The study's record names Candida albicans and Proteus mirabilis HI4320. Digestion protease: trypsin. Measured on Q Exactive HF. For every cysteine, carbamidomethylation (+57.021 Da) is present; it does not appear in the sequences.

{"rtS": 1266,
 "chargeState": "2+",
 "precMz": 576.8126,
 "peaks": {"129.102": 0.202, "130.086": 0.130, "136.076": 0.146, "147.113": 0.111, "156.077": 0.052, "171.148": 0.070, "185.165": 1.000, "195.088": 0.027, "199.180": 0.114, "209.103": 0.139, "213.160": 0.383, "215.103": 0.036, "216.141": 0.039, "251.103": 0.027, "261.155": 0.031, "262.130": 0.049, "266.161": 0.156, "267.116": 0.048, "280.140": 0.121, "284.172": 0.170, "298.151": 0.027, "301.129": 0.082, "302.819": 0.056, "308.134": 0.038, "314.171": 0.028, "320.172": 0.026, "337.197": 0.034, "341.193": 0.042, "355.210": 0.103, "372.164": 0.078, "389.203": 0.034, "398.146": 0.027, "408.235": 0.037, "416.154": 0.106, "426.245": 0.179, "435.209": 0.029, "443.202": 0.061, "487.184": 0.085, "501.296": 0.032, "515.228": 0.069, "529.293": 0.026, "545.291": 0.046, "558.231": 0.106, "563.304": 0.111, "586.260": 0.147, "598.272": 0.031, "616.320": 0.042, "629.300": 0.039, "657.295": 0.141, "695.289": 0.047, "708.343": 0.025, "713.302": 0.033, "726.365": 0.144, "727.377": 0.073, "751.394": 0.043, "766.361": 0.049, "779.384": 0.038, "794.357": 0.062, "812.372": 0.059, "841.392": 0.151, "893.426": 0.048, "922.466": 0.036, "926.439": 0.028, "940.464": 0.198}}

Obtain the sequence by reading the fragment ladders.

The precursor, m/z 576.8126 with charge state 2+, has neutral mass 1151.611 Da.

The y ladder begins at 19.018 (water plus a proton) and is read from the C-terminus:
y1 147.113: +128.095 = K
y2 284.172: +137.059 = H
y3 355.210: +71.038 = A
y4 426.245: +71.035 = A
y5 563.304: +137.059 = H
y6 726.365: +163.061 = Y
y7 841.392: +115.027 = D
y8 940.464: +99.072 = V
The whole peptide (MH+) lies 212.15 above the last y ion, matching a mass that would fit L/I + V

In the b series, reading runs from the N-terminus and begins at a proton (1.007):
b2 213.160: +212.153 = a mass that would fit L/I + V
b 727.377: +514.217 = a stretch of undetermined residues

Putting the steps together: [gap 212.153]VDYHAAHK. This is not a full sequence.

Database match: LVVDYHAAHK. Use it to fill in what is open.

212.153 Da is LV, whose residues add up to 212.152.
The peptide's calculated mass is 1151.609 Da.

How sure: firm, 99%
Peak annotations: y1-H2O 129.102, y1-NH3 130.086, immonium Y 136.076, y1 147.113, a2 185.165, internal-HA 209.103, b2 213.160, internal-VD 215.103, y2-H2O 266.161, internal-HAA 280.140, y2 284.172, internal-YH 301.129, internal-VVD 314.171, y3-H2O 337.197, y3 355.210, internal-YHA 372.164, y4-H2O 408.235, internal-DYH 416.154, y4 426.245, internal-YHAA 443.202, internal-VDYH 515.228, y5 563.304, y6 726.365, b6 727.377, y7 841.392, y8 940.464